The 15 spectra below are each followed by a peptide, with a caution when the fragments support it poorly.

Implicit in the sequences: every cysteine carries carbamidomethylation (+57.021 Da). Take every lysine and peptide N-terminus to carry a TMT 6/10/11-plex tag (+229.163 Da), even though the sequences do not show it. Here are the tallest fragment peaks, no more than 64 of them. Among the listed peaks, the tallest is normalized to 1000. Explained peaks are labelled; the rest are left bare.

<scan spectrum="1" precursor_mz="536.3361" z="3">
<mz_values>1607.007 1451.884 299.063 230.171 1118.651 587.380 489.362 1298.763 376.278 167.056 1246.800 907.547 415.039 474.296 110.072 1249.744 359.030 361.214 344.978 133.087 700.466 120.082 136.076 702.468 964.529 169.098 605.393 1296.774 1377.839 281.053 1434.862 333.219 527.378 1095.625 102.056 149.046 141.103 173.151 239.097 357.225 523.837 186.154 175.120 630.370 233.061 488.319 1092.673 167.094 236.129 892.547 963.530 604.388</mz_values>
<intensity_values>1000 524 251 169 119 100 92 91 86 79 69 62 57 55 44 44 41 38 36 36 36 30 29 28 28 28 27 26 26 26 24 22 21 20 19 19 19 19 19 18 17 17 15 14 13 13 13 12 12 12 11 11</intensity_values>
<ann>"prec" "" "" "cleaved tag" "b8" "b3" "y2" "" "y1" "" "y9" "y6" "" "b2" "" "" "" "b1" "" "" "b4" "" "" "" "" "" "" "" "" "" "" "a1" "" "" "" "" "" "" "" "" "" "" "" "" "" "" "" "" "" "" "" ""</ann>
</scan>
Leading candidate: MLLIPAIDLK and a sodium ion in place of a proton (+21.982 Da), position not fixed by the fragments (0.90)

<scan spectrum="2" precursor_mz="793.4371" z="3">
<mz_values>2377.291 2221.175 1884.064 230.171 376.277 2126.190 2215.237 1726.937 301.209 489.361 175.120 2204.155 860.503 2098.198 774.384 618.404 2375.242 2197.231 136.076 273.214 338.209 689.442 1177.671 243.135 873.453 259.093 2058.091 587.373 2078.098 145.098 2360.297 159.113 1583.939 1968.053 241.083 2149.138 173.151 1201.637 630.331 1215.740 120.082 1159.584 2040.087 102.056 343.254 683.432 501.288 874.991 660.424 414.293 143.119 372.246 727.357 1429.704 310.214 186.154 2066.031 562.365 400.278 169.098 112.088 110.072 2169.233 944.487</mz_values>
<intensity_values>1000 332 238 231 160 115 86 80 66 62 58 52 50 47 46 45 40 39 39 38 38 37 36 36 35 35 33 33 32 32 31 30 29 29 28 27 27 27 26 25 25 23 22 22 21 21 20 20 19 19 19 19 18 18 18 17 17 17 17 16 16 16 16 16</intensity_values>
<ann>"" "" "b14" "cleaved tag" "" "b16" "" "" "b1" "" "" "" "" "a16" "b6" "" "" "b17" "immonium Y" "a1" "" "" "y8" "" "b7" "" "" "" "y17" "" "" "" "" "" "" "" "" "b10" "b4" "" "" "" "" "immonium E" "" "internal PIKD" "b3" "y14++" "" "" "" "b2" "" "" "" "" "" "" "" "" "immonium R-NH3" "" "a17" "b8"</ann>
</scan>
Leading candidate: AAEESGVATRPIKDLEAY (0.99)

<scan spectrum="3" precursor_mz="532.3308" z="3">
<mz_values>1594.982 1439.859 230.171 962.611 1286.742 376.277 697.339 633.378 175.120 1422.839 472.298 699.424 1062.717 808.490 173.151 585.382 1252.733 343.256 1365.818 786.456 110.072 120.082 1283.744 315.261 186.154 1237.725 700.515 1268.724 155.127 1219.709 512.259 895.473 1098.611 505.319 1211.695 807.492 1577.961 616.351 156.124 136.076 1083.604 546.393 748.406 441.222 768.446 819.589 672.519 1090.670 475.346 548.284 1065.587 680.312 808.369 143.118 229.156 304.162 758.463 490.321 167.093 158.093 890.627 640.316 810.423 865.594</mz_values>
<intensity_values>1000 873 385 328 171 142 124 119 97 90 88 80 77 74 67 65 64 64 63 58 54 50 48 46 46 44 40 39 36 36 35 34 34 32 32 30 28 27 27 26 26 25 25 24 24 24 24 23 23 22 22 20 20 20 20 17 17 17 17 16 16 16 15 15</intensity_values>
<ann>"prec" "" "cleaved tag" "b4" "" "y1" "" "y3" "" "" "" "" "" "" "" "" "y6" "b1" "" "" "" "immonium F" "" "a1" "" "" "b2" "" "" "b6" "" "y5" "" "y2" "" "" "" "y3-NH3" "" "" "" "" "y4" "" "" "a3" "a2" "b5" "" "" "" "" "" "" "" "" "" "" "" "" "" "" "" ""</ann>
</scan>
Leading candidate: LKFDQEK (0.99)

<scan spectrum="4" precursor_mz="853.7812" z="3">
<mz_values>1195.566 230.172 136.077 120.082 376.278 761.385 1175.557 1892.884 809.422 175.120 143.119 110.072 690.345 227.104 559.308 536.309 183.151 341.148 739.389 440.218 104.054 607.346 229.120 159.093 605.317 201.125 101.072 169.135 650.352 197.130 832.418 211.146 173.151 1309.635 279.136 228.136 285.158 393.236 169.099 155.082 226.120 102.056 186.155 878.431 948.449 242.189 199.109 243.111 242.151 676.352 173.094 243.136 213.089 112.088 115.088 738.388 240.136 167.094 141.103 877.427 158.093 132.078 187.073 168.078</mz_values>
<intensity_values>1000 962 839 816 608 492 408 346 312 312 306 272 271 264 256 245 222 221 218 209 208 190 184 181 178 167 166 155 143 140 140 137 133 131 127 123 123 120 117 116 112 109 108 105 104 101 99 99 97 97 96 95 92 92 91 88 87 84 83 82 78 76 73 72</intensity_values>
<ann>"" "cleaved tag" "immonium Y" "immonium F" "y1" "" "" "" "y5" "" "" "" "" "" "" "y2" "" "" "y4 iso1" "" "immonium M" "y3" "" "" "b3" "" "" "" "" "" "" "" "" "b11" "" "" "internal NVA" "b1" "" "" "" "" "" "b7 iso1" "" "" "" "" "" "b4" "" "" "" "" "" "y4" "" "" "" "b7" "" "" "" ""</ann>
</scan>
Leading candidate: YPDASGGFN(deam)GLILNVAMACK selected as M+2 (0.70); or YPDASGGFNGLILN(deam)VAMACK selected as M+2 (0.15)

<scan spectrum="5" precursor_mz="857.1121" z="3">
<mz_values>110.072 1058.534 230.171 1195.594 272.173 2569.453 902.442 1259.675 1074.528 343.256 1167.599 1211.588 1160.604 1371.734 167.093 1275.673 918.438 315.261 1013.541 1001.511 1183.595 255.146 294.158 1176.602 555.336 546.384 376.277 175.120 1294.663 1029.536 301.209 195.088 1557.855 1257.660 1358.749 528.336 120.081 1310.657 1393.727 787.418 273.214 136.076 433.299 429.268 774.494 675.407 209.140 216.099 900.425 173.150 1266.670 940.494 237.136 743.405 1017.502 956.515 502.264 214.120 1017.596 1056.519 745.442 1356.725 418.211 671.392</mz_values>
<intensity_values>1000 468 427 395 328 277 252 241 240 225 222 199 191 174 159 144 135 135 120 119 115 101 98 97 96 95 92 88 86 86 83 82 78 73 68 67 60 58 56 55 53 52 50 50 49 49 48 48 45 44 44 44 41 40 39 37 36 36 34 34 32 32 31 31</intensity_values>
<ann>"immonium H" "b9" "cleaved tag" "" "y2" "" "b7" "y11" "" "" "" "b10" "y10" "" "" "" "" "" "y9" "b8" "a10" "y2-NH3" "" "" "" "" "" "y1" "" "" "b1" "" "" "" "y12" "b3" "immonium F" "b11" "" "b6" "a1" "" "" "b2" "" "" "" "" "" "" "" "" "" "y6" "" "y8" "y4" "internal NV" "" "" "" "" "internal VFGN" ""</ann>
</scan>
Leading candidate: AQVSGDDVGH(ox)VVFGNVIQTEPR (0.55); or something else (0.45)

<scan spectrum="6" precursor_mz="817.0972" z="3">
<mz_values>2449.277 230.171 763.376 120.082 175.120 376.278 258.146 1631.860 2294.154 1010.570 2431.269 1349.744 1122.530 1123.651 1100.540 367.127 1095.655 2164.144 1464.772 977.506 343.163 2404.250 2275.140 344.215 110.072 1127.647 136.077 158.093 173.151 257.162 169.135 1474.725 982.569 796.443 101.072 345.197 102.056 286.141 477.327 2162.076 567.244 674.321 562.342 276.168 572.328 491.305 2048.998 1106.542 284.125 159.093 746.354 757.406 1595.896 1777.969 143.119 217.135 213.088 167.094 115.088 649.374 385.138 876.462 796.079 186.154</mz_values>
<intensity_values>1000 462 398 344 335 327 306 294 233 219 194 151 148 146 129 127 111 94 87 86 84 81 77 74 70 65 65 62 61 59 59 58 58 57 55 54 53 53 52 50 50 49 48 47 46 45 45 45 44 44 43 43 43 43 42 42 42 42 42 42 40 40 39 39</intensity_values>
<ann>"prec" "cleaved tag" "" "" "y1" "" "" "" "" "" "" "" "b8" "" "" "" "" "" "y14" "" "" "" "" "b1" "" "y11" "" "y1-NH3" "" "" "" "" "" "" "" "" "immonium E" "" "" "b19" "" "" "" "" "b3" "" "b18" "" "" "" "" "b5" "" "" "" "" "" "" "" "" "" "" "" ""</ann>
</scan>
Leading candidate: NVENALDDVTPGTLGETALIR with a sodium ion in place of a proton (+21.982 Da); the site is not settled (0.40); or something else (0.60)

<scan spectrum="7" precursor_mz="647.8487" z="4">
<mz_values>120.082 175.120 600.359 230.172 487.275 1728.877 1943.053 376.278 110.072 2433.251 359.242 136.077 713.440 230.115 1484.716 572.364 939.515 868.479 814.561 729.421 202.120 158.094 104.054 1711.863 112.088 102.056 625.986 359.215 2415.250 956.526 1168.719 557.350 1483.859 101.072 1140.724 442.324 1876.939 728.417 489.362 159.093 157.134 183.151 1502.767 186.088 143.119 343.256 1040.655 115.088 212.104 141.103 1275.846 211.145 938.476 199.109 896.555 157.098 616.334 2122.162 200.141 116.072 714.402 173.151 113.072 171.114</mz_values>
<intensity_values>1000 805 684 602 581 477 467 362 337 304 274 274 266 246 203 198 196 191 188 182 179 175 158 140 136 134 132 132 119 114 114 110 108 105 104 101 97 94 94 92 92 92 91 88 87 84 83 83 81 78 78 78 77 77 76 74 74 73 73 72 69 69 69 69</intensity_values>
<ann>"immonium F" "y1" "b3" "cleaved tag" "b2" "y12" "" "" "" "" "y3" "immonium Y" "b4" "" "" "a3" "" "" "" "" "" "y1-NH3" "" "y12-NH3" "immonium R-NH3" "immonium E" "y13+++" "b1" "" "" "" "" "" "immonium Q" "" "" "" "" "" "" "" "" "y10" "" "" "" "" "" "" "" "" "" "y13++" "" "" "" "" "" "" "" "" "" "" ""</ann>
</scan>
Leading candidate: EQIIFPEIEYDKIDALR with a calcium ion in place of two protons (+37.947 Da); the site is not settled (0.90)

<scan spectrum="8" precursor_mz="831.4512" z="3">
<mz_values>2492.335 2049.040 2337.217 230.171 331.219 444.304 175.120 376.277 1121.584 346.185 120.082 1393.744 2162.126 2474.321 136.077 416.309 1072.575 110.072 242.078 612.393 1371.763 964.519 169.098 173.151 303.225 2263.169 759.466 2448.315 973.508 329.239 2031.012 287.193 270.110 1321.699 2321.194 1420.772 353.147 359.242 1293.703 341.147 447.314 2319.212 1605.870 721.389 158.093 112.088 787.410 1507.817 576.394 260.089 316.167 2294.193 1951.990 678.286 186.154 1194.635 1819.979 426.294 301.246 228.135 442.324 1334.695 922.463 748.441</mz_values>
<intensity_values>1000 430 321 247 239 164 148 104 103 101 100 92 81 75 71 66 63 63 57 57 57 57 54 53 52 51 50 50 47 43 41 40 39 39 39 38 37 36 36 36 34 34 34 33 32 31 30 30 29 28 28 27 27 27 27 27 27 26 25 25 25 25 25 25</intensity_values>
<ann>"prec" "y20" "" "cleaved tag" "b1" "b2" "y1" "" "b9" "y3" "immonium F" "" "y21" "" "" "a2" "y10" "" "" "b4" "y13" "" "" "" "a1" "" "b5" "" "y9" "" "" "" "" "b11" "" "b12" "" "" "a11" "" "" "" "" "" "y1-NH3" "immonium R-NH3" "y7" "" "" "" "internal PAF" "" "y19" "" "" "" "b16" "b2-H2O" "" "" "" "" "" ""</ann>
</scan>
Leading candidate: TIPAFAPGDTVVVSVNVVEGNR + a sodium ion in place of a proton (+21.982 Da) (site open) (0.90)

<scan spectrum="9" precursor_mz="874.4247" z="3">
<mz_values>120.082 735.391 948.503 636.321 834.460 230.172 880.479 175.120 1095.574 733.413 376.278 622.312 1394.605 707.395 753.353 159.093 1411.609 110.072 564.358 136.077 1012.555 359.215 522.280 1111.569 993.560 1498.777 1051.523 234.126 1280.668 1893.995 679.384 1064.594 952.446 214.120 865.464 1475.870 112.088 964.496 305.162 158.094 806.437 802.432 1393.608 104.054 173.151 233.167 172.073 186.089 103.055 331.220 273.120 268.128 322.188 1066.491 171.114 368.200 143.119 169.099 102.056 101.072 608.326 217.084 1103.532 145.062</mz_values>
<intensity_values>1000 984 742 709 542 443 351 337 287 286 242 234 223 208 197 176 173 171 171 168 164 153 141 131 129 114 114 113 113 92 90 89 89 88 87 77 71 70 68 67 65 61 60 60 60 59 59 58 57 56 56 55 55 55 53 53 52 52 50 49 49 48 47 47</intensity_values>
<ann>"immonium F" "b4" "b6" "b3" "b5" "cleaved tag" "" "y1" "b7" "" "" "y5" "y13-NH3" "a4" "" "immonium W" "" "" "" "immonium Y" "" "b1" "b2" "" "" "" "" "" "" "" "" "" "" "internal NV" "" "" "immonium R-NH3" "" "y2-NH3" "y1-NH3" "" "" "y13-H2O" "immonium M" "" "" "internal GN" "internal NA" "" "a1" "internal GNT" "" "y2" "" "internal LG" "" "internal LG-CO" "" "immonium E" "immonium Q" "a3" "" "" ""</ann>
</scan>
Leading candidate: EYNVVNFLGGNTNAQM(ox)GGWFR selected as M+2 (0.98)

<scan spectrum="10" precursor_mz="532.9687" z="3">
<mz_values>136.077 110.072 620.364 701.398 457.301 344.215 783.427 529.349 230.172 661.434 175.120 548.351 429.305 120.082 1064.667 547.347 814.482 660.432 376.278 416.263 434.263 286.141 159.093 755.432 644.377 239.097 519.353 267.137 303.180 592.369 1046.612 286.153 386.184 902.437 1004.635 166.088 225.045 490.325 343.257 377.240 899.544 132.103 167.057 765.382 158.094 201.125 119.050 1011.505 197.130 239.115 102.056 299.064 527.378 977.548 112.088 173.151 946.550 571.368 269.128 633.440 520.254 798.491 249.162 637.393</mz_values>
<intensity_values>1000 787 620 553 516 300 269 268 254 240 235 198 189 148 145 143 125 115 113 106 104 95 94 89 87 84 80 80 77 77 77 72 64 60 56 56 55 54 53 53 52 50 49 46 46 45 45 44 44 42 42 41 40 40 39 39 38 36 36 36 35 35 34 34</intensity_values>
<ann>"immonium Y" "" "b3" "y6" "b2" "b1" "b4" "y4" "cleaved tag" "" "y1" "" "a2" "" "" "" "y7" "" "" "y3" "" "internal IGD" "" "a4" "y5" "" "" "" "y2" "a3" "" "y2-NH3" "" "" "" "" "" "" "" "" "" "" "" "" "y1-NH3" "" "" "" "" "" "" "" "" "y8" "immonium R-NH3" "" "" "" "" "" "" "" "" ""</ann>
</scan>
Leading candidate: NIYYIGDLIQR (0.99)

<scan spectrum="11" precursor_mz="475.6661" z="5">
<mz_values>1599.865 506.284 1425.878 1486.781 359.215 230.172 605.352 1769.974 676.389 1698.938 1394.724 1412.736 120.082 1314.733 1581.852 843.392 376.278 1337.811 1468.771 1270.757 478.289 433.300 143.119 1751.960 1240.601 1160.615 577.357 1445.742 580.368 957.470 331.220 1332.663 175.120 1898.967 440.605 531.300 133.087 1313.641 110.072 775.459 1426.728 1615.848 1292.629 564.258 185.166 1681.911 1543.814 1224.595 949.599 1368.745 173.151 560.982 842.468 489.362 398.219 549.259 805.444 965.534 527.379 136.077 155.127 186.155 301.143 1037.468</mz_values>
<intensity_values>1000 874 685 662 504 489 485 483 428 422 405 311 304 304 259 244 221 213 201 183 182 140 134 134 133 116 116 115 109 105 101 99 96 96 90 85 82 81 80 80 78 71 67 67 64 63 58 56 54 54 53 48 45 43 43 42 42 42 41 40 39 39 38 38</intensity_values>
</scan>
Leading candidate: unidentified

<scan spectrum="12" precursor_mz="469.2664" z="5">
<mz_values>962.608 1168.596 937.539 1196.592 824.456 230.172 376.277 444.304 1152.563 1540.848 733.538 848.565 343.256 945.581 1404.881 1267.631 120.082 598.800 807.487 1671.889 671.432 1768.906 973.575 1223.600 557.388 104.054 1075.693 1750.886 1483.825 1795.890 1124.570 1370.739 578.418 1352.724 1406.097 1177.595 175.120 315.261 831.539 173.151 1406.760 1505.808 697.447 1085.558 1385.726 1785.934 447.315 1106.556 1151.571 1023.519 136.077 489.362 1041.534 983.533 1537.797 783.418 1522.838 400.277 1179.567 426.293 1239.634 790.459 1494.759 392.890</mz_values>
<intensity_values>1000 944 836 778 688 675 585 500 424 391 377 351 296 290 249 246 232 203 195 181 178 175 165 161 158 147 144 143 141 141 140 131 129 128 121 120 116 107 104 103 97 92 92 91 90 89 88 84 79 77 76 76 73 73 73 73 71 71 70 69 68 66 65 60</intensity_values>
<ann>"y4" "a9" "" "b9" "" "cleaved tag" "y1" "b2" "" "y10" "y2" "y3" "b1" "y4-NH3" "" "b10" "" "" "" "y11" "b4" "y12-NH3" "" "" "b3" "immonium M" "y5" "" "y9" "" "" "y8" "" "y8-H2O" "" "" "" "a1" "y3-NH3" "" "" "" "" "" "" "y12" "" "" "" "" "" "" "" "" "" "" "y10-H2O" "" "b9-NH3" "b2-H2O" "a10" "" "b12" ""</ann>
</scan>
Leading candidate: ITLNMGLGEAINDKK and a calcium ion in place of two protons (+37.947 Da), position not fixed by the fragments (0.90)

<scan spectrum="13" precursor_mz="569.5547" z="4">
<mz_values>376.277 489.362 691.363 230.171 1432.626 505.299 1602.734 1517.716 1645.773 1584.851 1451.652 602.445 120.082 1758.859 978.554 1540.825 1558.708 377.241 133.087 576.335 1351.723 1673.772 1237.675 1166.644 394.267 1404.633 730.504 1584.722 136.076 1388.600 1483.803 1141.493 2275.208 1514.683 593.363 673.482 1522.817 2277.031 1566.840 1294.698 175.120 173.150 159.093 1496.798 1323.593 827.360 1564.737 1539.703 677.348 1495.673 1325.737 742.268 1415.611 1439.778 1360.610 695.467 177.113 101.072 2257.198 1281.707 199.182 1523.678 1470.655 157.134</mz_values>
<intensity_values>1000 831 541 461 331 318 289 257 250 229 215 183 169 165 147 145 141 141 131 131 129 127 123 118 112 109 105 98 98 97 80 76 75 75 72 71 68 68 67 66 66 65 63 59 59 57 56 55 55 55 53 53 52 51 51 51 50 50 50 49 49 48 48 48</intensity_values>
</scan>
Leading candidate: unidentified

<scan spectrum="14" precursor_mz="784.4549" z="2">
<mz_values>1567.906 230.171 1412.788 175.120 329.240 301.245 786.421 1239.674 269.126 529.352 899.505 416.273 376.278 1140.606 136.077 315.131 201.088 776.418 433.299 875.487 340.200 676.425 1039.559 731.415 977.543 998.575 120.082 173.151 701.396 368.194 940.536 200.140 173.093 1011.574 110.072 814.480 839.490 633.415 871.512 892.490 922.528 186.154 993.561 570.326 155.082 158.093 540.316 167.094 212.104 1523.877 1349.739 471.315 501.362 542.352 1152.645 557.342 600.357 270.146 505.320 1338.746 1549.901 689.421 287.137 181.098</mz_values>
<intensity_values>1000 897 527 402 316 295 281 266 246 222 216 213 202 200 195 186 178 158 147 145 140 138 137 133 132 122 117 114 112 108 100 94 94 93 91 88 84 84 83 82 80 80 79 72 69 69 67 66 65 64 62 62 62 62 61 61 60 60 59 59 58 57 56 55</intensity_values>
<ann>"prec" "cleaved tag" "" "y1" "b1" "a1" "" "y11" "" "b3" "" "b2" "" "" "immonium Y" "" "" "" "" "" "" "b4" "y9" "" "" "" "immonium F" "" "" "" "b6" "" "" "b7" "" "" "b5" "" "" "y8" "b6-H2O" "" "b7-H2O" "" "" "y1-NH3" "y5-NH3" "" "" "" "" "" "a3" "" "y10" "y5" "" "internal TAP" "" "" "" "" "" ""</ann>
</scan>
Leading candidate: VSIFYTAPTAIR (0.99)

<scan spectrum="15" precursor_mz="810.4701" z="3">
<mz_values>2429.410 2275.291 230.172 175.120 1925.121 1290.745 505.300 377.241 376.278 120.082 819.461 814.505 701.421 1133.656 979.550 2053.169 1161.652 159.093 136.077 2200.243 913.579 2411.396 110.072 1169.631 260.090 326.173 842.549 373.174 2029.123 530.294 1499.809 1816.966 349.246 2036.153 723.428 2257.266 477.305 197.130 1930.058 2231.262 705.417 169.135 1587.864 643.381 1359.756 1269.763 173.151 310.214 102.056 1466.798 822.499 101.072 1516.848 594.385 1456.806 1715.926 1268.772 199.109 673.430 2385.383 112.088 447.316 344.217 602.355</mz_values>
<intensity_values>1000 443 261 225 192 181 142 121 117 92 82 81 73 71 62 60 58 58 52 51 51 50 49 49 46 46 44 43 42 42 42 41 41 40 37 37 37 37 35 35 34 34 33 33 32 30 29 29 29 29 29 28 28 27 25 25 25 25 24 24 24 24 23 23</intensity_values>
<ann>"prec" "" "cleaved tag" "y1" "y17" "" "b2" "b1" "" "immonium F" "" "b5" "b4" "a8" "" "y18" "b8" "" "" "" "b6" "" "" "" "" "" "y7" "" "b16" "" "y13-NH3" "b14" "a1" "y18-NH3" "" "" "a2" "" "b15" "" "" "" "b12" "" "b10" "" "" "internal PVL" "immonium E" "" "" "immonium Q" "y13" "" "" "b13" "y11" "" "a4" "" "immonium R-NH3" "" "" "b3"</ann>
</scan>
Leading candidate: FQPVLVPEPTVEQTIVILR with a sodium ion in place of a proton (+21.982 Da) (unlocalised) (0.90)

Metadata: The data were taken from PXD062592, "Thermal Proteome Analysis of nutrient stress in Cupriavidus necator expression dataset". Organism of origin: Cupriavidus necator H16. The digestion used trypsin. The instrument in this experiment was Q Exactive. The software merged each recognised isotope cluster into one peak at charge 1.